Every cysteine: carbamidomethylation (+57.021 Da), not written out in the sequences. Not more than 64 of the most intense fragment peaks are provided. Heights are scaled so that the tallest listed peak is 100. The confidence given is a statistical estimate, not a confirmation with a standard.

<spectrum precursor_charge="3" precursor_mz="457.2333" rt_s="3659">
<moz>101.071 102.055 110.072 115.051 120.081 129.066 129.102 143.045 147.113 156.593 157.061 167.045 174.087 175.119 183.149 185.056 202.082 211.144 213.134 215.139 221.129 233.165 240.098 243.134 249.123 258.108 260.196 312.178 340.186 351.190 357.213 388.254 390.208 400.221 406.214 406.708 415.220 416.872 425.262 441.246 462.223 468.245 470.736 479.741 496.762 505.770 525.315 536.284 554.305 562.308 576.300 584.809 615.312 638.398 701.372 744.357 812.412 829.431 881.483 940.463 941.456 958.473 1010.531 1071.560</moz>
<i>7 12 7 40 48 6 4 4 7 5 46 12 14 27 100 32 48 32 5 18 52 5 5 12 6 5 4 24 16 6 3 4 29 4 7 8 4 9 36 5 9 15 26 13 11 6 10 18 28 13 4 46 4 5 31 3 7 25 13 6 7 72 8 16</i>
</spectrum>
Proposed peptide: SNPIEQFELHR (0.99)
Formula: C60H92N18O19
Error: -0.4 ppm
Matched intensity: 74%
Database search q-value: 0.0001
From protein: ATP synthase subunit a (atpB, A0A3G8M1F7)
Observed mass: 1368.678 Da
Order taken from the database: S1-N2
Annotation: 101.071 [imm(Q)] | 102.055 [imm(E)] | 110.072 [imm(H)] | 120.081 [imm(F)] | 156.593 [y2^2+] | 174.087 [a2] | 175.119 [y1] | 183.149 [internal PI-28] | 185.056 [b2-17] | 202.082 [b2] | 211.144 [internal PI] | 213.134 [y3^2+] | 215.139 [internal IE-28] | 240.098 [internal EQ-18] | 243.134 [internal IE] | 258.108 [internal EQ] | 312.178 [y2] | 340.186 [internal PIE] | 351.190 [y5^2+] | 390.208 [y9^3+] | 406.214 [y6-18^2+] | 406.708 [y6-17^2+] | 415.220 [y6^2+] | 425.262 [y3] | 468.245 [internal PIEQ] | 470.736 [y7-18^2+] | 479.741 [y7^2+] | 536.284 [y8^2+] | 554.305 [y4] | 576.300 [y9-17^2+] | 584.809 [y9^2+] | 615.312 [internal PIEQF] | 701.372 [y5] | 744.357 [internal PIEQFE] | 812.412 [y6-17] | 829.431 [y6] | 940.463 [y7-18] | 941.456 [y7-17] | 958.473 [y7] | 1071.560 [y8]

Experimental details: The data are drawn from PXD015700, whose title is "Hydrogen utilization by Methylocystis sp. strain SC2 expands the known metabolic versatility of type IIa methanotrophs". Sample species: Methylocystis hydrogenophila. Recorded for this sample: strain: SC2; material: cells. The proteins had been digested by trypsin. Spectra were acquired on Q Exactive.